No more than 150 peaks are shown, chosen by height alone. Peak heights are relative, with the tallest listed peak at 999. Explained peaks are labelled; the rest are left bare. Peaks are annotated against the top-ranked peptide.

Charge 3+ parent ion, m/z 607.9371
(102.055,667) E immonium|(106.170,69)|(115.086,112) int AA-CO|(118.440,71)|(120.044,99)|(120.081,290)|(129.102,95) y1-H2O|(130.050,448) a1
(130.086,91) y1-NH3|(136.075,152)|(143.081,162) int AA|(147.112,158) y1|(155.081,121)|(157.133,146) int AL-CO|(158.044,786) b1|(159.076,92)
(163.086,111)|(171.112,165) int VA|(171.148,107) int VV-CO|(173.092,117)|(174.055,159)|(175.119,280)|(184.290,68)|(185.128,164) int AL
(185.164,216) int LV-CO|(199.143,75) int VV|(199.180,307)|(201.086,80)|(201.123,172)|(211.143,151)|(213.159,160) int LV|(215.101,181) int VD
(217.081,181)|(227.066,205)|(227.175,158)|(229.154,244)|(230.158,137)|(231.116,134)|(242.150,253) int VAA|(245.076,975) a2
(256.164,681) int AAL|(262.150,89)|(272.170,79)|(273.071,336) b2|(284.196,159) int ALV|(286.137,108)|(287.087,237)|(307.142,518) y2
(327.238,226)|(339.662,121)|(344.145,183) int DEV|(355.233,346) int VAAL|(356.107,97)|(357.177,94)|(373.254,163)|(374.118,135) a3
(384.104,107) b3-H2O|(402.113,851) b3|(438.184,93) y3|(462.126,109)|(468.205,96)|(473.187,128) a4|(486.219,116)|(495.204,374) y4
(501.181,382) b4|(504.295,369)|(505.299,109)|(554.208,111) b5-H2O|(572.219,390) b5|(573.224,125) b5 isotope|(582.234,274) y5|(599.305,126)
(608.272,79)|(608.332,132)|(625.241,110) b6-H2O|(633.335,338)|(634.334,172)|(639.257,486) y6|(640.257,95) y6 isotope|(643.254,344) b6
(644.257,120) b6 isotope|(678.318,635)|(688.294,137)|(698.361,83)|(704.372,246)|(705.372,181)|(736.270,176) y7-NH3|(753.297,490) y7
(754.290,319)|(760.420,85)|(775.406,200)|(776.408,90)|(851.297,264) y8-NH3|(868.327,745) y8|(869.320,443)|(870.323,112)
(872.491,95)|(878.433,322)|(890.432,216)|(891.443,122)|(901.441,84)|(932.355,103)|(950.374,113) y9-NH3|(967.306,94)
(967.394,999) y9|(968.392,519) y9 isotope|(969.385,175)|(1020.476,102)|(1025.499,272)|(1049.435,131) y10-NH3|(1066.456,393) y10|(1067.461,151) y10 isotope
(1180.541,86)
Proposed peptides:
#1 (ac)-DDEVAALVVDNGSGMC(cam)K, secure, 99%
Formula: C73H120N20O30S2
Monoisotopic mass: 1820.7921 Da
Precursor mass error: -1.4 ppm
Intensity explained: 59%
Cleavages seen: 16 of 16
From protein: Actin, non-muscle 6.2-like (LOC116294017, A0A6P8HNZ1)
Measured neutral mass: 1820.789 Da

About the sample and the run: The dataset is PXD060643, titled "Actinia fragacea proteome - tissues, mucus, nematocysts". Sample species: Actinia fragacea. Recorded for this sample: material: nematocysts; extract: SDT buffer protein extract, trypsin digest. The protein sample was treated with trypsin for digestion. Data acquired on Q Exactive HF.